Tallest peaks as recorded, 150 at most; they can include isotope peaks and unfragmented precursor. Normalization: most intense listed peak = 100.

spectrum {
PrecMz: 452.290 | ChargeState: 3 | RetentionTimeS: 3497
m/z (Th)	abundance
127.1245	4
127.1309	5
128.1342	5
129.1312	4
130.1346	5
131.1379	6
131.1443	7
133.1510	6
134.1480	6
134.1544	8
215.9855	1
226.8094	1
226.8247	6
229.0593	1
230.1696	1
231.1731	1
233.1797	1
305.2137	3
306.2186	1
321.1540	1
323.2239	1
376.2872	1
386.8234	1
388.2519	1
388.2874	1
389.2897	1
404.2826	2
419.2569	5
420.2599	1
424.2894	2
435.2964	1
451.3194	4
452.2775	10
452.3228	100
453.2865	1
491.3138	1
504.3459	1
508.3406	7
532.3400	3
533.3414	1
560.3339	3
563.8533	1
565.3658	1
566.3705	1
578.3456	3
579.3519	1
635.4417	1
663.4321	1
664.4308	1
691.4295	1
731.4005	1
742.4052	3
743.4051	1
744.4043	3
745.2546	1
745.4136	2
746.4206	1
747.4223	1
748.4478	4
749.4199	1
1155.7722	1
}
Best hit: [TMTpro]-VSSLGVGK[TMTpro]
Conf.: 99%
PTMs: a TMTpro tag on the N-terminus and a TMTpro tag on K8
Explained intensity: 34%
Protein's organism: Bdellovibrio bacteriovorus
Precursor neutral mass: 1353.848 Da
Peak annotations: tag reporter (134.15) | tag reporter (131.14) | y2 (508.34) | tag reporter (134.15) | tag reporter (133.15) | tag reporter (131.14) | tag reporter (128.13) | tag reporter (130.13) | tag reporter (127.13) | tag reporter (127.12) | tag reporter (129.13) | b5 (748.45) | b3 (578.35) | tag ion (305.21) | b3-H2O (560.33) | b1 (404.28) | y4 (664.43) | b2 (491.31) | a4 (663.43) | b4 (691.43) | b3 13C (579.35) | tag ion 13C (306.22) | a1 (376.29)

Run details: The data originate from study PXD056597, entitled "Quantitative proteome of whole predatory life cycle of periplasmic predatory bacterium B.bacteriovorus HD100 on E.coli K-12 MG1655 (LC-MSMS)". Sampled organism(s): Bdellovibrio bacteriovorus HD100. The sample was digested using trypsin. For these measurements the instrument was Orbitrap Fusion Lumos.